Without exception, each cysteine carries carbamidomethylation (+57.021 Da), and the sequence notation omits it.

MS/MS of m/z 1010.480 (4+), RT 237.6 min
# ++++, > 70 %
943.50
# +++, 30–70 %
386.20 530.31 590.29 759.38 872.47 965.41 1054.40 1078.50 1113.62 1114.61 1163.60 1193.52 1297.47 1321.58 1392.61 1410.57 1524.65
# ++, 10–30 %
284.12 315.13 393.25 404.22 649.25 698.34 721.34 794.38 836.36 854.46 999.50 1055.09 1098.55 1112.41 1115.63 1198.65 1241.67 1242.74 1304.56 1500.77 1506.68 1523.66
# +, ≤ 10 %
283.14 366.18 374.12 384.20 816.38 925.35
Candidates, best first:
1) [+43.0058]-NQRLAKKKADLHDEEDEQ[+0.9840]DILLAQDLEDMWEQK | 0.25
2) [+43.0058]-NQRLAKKKADLHDEEDEQDILLAQDLEDMWEQK with an M+1 precursor | 0.20
3) [+43.0058]-NQ[+0.9840]RLAKKKADLHDEEDEQDILLAQDLEDMWEQK | 0.20
4) [+43.0058]-N[+0.9840]QRLAKKKADLHDEEDEQDILLAQDLEDMWEQK | 0.20
Protein: Large ribosomal subunit protein mL46 (MRPL46, Q9H2W6)
Protein positions: 95-127
Observed mass: 4037.891 Da
Ion assignments under the best match: {"315.13": "int. AQD", "366.18": "int. DLH", "374.12": "int. DEE", "386.20": "y(3)-H2O", "404.22": "y(3)", "590.29": "y(4)", "721.34": "y(5)", "836.36": "y(6)", "965.41": "y(7)", "1078.50": "y(8)", "1193.52": "y(9)", "1304.56": "y(10)-NH3", "1321.58": "y(10)", "1392.61": "y(11)", "1506.68": "y(25)-NH3(2+)"}

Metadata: Species: Homo sapiens. Peptide fragmentation: HCD.